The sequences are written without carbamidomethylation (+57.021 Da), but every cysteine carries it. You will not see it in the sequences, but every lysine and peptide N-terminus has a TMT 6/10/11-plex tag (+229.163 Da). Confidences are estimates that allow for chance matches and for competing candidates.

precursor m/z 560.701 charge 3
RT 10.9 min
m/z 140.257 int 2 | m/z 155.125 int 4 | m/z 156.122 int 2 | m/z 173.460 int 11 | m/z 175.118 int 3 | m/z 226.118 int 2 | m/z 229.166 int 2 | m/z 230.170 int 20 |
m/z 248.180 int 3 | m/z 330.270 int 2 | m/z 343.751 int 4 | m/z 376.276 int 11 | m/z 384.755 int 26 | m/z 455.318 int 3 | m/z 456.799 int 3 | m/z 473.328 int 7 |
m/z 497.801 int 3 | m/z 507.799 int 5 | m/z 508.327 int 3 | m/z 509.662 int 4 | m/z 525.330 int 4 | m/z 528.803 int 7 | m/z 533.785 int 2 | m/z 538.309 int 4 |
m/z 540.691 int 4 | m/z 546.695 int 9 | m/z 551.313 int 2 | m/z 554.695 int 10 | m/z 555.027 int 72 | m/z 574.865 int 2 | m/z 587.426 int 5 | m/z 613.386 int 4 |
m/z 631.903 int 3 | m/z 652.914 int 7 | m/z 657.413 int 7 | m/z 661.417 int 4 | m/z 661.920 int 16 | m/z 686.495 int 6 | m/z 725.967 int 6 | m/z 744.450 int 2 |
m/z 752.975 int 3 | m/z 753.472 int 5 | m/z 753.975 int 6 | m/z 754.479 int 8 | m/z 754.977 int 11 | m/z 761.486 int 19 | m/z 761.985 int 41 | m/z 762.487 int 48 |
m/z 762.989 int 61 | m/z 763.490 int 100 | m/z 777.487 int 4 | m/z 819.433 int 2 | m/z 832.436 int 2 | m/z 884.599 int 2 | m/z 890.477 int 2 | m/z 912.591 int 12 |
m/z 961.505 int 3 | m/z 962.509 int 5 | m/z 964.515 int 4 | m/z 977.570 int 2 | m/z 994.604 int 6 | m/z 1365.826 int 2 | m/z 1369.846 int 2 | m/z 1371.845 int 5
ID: KVPEHVRK
Assignment confidence: high
Mods: only the fixed ones | Calculated mass: 1679.0815 Da | Bonds covered: 6 of 7 | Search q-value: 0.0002 | Taxon: Homo sapiens | Residues whose order the peaks leave open: P3-E4
Identified fragments: 376.276 is y1 +K; 384.755 is y4^2 +HVR; 994.604 is y6 +PE; 497.801 is y6^2; 587.426 is b1 +K; 686.495 is b2 +V; 343.751 is b2^2; 912.591 is b4 +PE; 456.799 is b4^2; 525.330 is b5^2 +H; 574.865 is b6^2 +V; 652.914 is b7^2 +R; 977.570 is y6-NH3; 884.599 is a4; 554.695 is precursor-H2O^3; 555.027 is precursor-NH3^3; 230.170 is intact tag

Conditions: Sample origin: Homo sapiens. Sample conditions: material: sperm from semen; clinical group: normal. Peptides were generated by digestion with trypsin. Data were collected with HCD fragmentation on Orbitrap Fusion.